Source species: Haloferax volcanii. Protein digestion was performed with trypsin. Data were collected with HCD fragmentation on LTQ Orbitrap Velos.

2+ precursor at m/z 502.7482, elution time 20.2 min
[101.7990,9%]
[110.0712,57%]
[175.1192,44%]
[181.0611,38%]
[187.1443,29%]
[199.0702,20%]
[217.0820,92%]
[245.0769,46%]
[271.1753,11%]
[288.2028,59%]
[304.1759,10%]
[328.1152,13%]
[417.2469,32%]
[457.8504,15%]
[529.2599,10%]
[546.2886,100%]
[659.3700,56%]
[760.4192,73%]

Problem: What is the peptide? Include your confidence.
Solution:
1. DETIEEIR (99%)

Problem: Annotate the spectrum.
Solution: y1 = 175.1192; a2 = 217.0820; b2 = 245.0769; y2-17 = 271.1753; y2 = 288.2028; b3-18 = 328.1152; y3 = 417.2469; y4-17 = 529.2599; y4 = 546.2886; y5 = 659.3700; y6 = 760.4192

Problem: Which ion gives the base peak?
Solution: The signal at m/z 546.2886 is annotated y4: the last 4 residues (EEIR), charge 1+.